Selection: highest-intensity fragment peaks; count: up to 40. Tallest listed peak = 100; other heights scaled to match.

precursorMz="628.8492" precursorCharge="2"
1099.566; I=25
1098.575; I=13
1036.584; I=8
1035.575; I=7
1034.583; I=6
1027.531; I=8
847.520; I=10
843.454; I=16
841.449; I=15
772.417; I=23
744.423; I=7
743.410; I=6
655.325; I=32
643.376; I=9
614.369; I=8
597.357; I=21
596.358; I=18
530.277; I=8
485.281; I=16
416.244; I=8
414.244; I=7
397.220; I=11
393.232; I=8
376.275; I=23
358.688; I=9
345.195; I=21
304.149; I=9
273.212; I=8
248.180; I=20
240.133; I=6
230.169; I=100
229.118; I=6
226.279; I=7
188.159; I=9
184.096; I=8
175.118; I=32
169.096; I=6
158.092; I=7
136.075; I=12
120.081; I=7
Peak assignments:
| m/z | ion |
|---|---|
| 230.169 | cleaved tag |
| 175.118 | y(1) |
| 772.417 | b(5) |
| 843.454 | b(6) |
| 485.281 | y(5) |
| 841.449 | y(9) |
| 397.220 | y(4)-NH3 |
| 643.376 | b(4) |
| 416.244 | b(1) |
| 744.423 | a(5) |
| 414.244 | y(4) |
| 158.092 | y(1)-NH3 |
| 240.133 | int(APA) |
Hits:
#1 [TMT6plex]-WGGLEAPAAR, 99%
Molecular formula: C54[13C]4H90N15[15N]O15; Intensity explained: 44%; Bond coverage: 5 of 9; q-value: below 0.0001; Organism: Homo sapiens; Neutral mass: 1255.684 Da

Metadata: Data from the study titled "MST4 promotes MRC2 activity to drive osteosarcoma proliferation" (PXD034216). Organism: Homo sapiens. Sample details: strain: SaOS-2; material: osteosarcoma cells; tmt mix: MST4 overexpression and empty vector control, three replicates each. Digestion protease: trypsin. Which instrument and fragmentation? Orbitrap Fusion and HCD.